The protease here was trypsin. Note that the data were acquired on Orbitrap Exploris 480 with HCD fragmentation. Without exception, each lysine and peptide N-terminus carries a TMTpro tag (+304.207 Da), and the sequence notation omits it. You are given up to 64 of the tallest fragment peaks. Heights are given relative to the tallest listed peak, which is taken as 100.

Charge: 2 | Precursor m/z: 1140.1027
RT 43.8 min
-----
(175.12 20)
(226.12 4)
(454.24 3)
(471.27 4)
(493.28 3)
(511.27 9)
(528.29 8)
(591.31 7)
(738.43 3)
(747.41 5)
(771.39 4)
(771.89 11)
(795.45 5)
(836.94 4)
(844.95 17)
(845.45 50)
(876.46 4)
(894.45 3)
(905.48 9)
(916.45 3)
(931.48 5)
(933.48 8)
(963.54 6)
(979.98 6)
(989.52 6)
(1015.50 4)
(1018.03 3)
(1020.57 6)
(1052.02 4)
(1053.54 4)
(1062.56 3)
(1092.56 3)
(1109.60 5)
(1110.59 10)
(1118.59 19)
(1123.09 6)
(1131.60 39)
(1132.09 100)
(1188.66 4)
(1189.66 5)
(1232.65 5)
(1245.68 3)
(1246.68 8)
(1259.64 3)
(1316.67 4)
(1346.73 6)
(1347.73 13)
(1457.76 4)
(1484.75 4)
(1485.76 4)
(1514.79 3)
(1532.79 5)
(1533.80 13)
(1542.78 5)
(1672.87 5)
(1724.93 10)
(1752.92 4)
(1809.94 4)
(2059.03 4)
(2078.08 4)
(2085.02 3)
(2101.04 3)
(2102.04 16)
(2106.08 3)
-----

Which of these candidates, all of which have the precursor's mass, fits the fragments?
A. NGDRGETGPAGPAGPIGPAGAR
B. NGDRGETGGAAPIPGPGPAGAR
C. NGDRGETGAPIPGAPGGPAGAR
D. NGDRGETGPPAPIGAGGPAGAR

A
Matched b and y ions per candidate: 20 for A, 12 for B, 15 for C and 12 for D.

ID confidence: 99%
What each peak is: [(175.12, "y1"), (471.27, "y5"), (528.29, "y6"), (738.43, "y8"), (795.45, "y9"), (963.54, "y11"), (1020.57, "y12"), (1188.66, "y14"), (1245.68, "y15"), (1346.73, "y16"), (1532.79, "y18"), (844.95, "y19++"), (591.31, "b3"), (747.41, "b4"), (933.48, "b6"), (1259.64, "b10"), (1316.67, "b11"), (1484.75, "b13"), (771.39, "b14++"), (876.46, "b16++"), (454.24, "y5-NH3"), (511.27, "y6-NH3"), (1457.76, "y17-H2O"), (1514.79, "y18-H2O"), (916.45, "b6-NH3"), (1131.60, "precursor-NH3++"), (226.12, "internal GPA"), (493.28, "internal PAGPIG"), (1132.09, "precursor-NH3++ isotope"), (1189.66, "y14 isotope"), (1485.76, "b13 isotope")]